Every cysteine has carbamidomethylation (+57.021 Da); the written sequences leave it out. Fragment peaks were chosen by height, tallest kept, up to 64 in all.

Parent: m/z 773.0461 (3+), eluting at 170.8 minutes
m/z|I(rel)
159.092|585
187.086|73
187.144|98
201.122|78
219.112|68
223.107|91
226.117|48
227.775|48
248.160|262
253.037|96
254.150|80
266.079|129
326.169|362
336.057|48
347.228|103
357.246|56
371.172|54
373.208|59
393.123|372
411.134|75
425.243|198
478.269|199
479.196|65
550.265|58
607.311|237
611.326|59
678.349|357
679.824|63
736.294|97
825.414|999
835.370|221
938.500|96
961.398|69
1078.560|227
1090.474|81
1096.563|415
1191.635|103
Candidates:
1. YSCPIDVWSIGTIFAEMVTK - very strong, 99%
Modifications: only the fixed ones
Monoisotopic mass: 2316.1170 Da
Mass error: -0.2 ppm
Explained intensity: 81%
Backbone bonds with an ion: 11 of 19
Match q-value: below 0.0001
Protein match: Protein kinase domain-containing protein (NEMVEDRAFT_v1g228964, A7RXS1)
Location: 180-199
Organism: Nematostella vectensis
Residues whose order the peaks leave open: Y1-C3, P4-D6, W8-I10, G11-T12, T19-K20
Annotation:
159.092,immonium W
201.122,internal-SI
219.112,internal-FA
223.107,a2
248.160,y2
326.169,internal-PID
347.228,y3
371.172,internal-CPI
393.123,b3-H2O
411.134,b3
478.269,y4
479.196,internal-FAEM
607.311,y5
678.349,y6
736.294,b6
825.414,y7
835.370,b7
938.500,y8
1078.560,y10-H2O
1090.474,b9-H2O
1096.563,y10
1191.635,y11-H2O

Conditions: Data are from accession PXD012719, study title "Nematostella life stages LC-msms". Source species: Nematostella vectensis. Digestion was done with trypsin. Fragment spectra were generated by HCD and measured on Q Exactive.